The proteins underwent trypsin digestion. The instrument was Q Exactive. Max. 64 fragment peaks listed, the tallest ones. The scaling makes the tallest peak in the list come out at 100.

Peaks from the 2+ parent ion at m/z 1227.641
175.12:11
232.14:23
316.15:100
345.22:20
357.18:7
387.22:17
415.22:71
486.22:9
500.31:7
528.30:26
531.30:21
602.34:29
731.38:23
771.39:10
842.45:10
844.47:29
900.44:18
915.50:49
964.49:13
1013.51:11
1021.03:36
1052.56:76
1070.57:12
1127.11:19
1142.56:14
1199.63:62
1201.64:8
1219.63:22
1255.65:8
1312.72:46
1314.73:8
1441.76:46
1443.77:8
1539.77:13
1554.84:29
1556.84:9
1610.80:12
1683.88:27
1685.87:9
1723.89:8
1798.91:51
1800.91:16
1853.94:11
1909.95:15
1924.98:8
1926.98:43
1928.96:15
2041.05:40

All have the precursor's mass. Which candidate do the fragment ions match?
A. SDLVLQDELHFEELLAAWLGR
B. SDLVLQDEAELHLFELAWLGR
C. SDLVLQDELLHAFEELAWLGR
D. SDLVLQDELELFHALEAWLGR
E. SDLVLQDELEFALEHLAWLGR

D, which is SDLVLQDELELFHALEAWLGR. Count of matched b and y ions: 17 for A, 17 for B, 19 for C, 27 for D and 19 for E.

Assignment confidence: 0.99
Fragment ions: {"175.12": "y1 +R", "232.14": "y2 +G", "345.22": "y3 +L", "531.30": "y4 +W", "602.34": "y5 +A", "731.38": "y6 +E", "844.47": "y7 +L", "915.50": "y8 +A", "1052.56": "y9 +H", "1199.63": "y10 +F", "1312.72": "y11 +L", "1441.76": "y12 +E", "1554.84": "y13 +L", "1683.88": "y14 +E", "842.45": "y14^2", "1798.91": "y15 +D", "1926.98": "y16 +Q", "316.15": "b3 +SDL", "415.22": "b4 +V", "528.30": "b5 +L", "771.39": "b7 +QD", "1013.51": "b9 +EL", "1142.56": "b10 +E", "1255.65": "b11 +L", "1539.77": "b13 +FH", "1610.80": "b14 +A", "1723.89": "b15 +L", "1909.95": "y16-17", "387.22": "a4", "500.31": "a5", "357.18": "internal LQD", "486.22": "internal LQDE"}